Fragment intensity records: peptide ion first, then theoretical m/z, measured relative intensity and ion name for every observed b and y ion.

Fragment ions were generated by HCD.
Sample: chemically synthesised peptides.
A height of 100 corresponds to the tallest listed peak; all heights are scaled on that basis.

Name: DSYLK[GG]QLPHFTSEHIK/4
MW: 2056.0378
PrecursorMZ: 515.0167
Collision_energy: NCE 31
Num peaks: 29
147.113 22 y1
199.132 2 y3²⁺
203.066 32 b2
260.197 14 y2
365.858 11 y9³⁺
366.130 30 b3
397.256 12 y3
431.227 5 y7²⁺
446.238 3 y11³⁺
479.214 9 b4
482.245 13 b11³⁺
499.756 44 y8²⁺
526.298 3 y4
526.951 39 y12³⁺
548.283 100 y9²⁺
564.646 70 y13³⁺
604.825 21 y10²⁺
613.330 19 y5
619.000 36 y14³⁺
648.011 6 y15³⁺
668.854 30 y11²⁺
714.378 27 y6
721.352 6 b5
789.923 42 y12²⁺
846.465 13 y13²⁺
849.410 7 b6
861.446 37 y7
998.505 9 y8
1095.558 21 y9

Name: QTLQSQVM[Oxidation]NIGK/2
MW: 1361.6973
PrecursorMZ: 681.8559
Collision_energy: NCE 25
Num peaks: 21
147.113 7 y1
204.134 69 y2
230.114 40 b2
317.218 14 y3
343.198 31 b3
431.261 21 y4
471.256 14 b4
510.761 14 y9²⁺
558.288 10 b5
567.303 19 y10²⁺
578.297 38 y5
617.827 5 y11²⁺
677.365 43 y6
686.347 2 b6
785.415 2 b7
805.424 26 y7
892.456 100 y8
1020.514 36 y9
1133.598 31 y10
1159.578 7 b10
1234.646 5 y11

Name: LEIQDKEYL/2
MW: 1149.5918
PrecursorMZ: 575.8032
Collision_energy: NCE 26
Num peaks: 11
132.102 23 y1
243.134 100 b2
295.165 23 y2
454.740 29 y7²⁺
552.303 10 y4
667.330 19 y5
795.388 48 y6
856.441 42 b7
908.472 90 y7
1019.504 23 b8
1037.515 26 y8

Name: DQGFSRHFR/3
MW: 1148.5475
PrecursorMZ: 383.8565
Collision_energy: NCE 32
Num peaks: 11
175.119 29 y1
230.127 6 y3²⁺
244.093 7 b2
301.114 1 b3
308.177 6 y4²⁺
322.187 15 y2
351.693 37 y5²⁺
425.228 26 y6²⁺
453.738 100 y7²⁺
459.246 23 y3
517.768 3 y8²⁺